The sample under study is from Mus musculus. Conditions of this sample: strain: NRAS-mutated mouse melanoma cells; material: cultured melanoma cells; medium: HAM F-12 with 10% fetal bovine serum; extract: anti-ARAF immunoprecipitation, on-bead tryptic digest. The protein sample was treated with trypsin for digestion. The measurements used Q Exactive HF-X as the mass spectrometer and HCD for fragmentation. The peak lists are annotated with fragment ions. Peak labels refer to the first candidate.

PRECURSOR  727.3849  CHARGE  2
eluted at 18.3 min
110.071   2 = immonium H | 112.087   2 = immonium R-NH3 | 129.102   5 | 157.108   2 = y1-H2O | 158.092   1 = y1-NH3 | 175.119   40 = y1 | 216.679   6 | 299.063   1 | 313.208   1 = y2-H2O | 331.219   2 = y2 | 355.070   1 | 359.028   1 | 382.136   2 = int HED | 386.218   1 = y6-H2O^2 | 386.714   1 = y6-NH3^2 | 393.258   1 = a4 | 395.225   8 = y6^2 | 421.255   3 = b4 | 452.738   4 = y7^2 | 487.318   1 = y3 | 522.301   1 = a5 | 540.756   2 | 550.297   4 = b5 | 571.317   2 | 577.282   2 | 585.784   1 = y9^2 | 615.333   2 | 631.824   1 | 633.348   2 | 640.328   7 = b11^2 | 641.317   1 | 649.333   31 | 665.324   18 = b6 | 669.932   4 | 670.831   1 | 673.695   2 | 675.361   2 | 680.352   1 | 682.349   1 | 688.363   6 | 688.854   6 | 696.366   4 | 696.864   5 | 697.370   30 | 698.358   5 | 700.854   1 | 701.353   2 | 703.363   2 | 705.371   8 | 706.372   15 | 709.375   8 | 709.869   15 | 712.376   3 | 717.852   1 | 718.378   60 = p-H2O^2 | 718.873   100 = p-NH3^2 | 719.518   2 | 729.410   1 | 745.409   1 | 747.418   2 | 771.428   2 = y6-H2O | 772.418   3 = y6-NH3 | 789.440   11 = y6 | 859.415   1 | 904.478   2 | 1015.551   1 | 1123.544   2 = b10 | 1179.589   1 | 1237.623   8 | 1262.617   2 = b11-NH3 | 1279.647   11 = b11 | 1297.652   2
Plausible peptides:
1) LGIHEDSTNRRR | 99%
Mods: none; Calculated mass: 1452.7546 Da; Error: +0.5 ppm; Share of listed intensity explained: 60%; Source protein: Heat shock protein HSP 90-beta (Hsp90ab1, P11499); Position in protein: 439-450; Organism: Mus musculus; Observed mass: 1452.755 Da; Stretches of unproven order: L1-I3, S7-N9